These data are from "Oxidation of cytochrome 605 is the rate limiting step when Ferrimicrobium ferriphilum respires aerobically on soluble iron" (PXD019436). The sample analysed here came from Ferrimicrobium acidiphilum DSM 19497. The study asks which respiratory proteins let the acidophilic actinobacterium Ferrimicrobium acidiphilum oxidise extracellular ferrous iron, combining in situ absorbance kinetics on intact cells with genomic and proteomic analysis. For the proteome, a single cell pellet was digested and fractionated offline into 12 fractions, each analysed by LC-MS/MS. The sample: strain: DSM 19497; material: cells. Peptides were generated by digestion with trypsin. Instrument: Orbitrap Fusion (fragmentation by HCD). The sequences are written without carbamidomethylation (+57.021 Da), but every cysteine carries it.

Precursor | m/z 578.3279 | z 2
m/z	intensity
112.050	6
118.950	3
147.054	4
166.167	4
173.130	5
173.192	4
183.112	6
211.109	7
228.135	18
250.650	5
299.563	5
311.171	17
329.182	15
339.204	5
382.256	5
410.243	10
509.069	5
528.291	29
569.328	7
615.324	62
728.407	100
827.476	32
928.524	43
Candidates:
1. LNTVLSPQQR, 99%
Mods: none | Theoretical neutral mass: 1154.6408 Da | Error: +0.4 ppm | Bonds covered: 5 of 9 | Protein: 2-phospho-L-lactate guanylyltransferase (cofC, A0A0D8FYK8) | Species: Ferrimicrobium acidiphilum | Residues whose order the peaks leave open: L1-N2, P7-R10
Assignments: b2-NH3+ (211.11), b2+ (228.14), b3-H2O+ (311.17), b3+ (329.18), b4-H2O+ (410.24), y4+ (528.29), parent-H2O++ (569.33), y5+ (615.32), y6+ (728.41), y7+ (827.48), y8+ (928.52)